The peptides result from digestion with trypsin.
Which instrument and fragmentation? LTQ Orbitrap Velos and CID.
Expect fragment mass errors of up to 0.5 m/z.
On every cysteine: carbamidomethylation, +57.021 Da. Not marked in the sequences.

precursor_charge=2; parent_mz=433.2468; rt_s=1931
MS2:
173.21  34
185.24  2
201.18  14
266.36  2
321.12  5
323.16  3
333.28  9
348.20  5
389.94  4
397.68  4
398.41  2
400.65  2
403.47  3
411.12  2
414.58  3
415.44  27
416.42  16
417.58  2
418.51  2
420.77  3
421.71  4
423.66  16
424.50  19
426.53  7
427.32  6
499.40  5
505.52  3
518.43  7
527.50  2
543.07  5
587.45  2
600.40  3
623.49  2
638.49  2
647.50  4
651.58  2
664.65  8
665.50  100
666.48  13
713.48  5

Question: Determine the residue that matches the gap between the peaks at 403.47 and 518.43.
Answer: The peaks are 114.96 apart, matching aspartate (D) with residue mass 115.03.

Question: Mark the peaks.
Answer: y2 +IK(+6) at 266.36, y3 +H at 403.47, y4 +D at 518.43, y5 +F at 665.50, y5++ at 333.28, y6++ +I at 389.94, b2 +SI at 201.18, b3 +F at 348.20, b5 +DH at 600.40, b6 +I at 713.48, y5-H2O at 647.50, a2 at 173.21, parent-H2O++ at 424.50, y5 iso1 at 666.48

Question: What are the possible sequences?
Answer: SIFDHIK(+6) - almost certain, 99%